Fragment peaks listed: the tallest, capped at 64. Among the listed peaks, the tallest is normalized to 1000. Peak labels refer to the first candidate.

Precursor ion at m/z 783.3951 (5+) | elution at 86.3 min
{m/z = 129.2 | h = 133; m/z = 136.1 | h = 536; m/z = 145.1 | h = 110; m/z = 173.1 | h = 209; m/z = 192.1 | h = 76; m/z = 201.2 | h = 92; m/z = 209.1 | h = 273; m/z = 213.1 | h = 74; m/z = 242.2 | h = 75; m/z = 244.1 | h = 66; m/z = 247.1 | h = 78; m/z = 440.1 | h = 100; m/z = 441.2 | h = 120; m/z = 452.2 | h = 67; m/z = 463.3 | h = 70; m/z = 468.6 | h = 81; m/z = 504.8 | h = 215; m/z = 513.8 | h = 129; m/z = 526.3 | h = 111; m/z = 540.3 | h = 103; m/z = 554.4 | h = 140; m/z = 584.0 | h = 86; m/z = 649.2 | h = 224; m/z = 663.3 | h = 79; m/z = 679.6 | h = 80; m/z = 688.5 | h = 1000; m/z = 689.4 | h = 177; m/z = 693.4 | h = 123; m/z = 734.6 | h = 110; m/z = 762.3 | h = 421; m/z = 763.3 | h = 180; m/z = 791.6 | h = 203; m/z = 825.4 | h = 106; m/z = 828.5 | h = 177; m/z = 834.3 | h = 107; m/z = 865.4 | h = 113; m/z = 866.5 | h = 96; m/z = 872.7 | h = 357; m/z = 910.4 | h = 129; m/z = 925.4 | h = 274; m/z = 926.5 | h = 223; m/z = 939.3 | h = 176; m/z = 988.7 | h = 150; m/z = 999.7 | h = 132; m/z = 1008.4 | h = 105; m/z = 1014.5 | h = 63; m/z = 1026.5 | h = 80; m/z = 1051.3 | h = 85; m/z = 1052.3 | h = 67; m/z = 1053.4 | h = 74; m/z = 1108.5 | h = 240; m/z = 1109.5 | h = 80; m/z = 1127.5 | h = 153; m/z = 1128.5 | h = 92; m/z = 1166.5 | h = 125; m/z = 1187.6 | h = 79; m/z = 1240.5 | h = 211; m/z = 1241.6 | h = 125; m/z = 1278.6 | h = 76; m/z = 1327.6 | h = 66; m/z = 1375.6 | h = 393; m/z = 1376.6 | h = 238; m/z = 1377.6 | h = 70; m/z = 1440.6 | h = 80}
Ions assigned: 452.2 [y4+] | 693.4 [y6+] | 865.4 [y8+] | 526.3 [y10++] | 1108.5 [y11+] | 1278.6 [y13+] | 1375.6 [y14+] | 688.5 [y14++] | 791.6 [y23+++] | 834.3 [y24+++] | 872.7 [y25+++] | 910.4 [y26+++] | 939.3 [y27+++] | 209.1 [b2+] | 649.2 [b6+] | 762.3 [b7+] | 925.4 [b8+] | 463.3 [b8++] | 1026.5 [b9+] | 513.8 [b9++] | 1008.4 [b9-H2O+] | 1166.5 [b11-H2O+] | 136.1 [Imm-Y] | 763.3 [b7+ 13C] | 1109.5 [y11+ 13C] | 1376.6 [y14+ 13C]
Match: AHPDVELYTASIDQGLNEHGYIIPGLGDAGDKIFGTK isolated at M+1 (moderate); or AHPDVELYTASIDQGLN[Deamidated]EHGYIIPGLGDAGDKIFGTK (very weak)
Precursor neutral mass: 3911.939 Da (M+1 peak)

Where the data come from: Digested with trypsin. The peptide ions were fragmented by HCD; the mass spectrometer was Orbitrap Fusion. Fragments were measured at unit resolution, so match them within 0.5 m/z.